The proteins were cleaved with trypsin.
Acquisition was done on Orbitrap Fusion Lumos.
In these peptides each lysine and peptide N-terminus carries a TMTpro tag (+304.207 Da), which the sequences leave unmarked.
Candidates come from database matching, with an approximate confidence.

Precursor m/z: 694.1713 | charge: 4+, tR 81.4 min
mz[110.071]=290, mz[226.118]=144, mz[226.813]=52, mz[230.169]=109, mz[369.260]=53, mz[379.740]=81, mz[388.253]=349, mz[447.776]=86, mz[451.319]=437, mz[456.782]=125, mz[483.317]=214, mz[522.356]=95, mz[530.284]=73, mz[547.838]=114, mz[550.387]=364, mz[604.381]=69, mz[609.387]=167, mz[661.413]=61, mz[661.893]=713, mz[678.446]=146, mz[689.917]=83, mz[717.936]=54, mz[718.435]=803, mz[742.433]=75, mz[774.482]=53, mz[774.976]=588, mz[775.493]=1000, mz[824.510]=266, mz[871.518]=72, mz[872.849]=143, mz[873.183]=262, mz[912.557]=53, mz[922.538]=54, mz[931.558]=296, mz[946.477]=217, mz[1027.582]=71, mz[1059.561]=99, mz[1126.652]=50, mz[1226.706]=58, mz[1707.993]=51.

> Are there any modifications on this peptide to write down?
Nope.

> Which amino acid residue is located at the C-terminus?
That is lysine (K).

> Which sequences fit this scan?
KLDELDLIVVDHPQVK (prob. 99%)

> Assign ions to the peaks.
775.49  y4
718.44  b7 2+
661.89  b6 2+
774.98  b8 2+
451.32  y1
550.39  y2
388.25  y4 2+
931.56  b11 2+
110.07  imm(H)
824.51  b9 2+
483.32  b3 2+
678.45  y3
226.12  int(PQ)
456.78  y5 2+
547.84  b4 2+
689.92  p-NH3 4+
379.74  y4-NH3 2+
1027.58  y6
604.38  b5 2+
661.41  y3-NH3
717.94  y10-NH3 2+
912.56  y5
369.26  b1 2+
1126.65  y7

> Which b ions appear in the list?
b1, b3, b4, b5, b6, b7, b8, b9 and b11.

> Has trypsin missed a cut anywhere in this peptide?
The enzyme failed to cut after K1, giving a count of 1.